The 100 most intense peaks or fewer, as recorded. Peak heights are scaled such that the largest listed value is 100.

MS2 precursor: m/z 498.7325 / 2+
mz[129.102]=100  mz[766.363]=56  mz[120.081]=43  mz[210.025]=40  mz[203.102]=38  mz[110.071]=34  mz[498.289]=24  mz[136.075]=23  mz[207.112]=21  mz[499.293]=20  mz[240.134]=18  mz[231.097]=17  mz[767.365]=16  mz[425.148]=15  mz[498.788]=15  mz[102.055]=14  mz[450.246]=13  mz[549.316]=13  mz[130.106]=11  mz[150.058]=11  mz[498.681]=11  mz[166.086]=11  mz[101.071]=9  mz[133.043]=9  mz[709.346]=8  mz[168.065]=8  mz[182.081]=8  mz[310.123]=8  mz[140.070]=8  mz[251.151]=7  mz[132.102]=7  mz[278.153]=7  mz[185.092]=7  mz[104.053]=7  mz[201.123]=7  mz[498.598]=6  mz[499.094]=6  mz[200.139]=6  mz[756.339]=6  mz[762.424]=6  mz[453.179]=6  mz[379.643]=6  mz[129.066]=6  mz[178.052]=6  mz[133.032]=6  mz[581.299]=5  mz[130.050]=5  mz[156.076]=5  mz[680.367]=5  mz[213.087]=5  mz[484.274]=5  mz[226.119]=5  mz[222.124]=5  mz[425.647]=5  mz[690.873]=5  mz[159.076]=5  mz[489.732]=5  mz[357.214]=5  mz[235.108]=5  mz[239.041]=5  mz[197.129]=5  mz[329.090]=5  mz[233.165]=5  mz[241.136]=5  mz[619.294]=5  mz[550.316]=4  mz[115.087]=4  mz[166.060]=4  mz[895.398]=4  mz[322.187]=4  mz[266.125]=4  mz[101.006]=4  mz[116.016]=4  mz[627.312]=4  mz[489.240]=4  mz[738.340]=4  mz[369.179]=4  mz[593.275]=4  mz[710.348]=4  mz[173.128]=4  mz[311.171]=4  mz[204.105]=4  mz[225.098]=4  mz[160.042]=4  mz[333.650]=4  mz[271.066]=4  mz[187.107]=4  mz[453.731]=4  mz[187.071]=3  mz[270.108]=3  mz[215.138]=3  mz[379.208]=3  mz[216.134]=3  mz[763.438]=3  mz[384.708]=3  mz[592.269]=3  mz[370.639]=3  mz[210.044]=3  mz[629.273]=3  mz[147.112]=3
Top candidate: TEGC(+57.02)VQRF
Confidence: almost certain, 99%
Backbone bonds with an ion: 7 of 7 | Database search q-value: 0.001 | Neutral mass: 995.450 Da | Order not fixed by the main ion series: none
Ions assigned: 766.363 y6 | 120.081 F immonium | 203.102 a2 | 231.097 b2 | 767.365 y6 iso1 | 102.055 E immonium | 450.246 y3 | 549.316 y4 | 166.086 y1 | 101.071 Q immonium | 133.043 C(cam) immonium | 709.346 y5 | 213.087 b2-H2O | 489.732 precursor-H2O^2 | 550.316 y4 iso1 | 895.398 y7 | 322.187 y2 | 710.348 y5 iso1 | 204.105 a2 iso1 | 270.108 b3-H2O

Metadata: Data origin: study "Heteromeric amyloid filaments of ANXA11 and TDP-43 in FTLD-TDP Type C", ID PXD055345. The sample comes from Homo sapiens. Sample details: material: prefrontal cortex, sarkosyl-insoluble filament extract; clinical group: FTLD-TDP type C; extract: sarkosyl-insoluble, chymotrypsin digest; fraction: 1. Digestion: chymotrypsin. Instrument = Q Exactive Plus; fragmentation = HCD.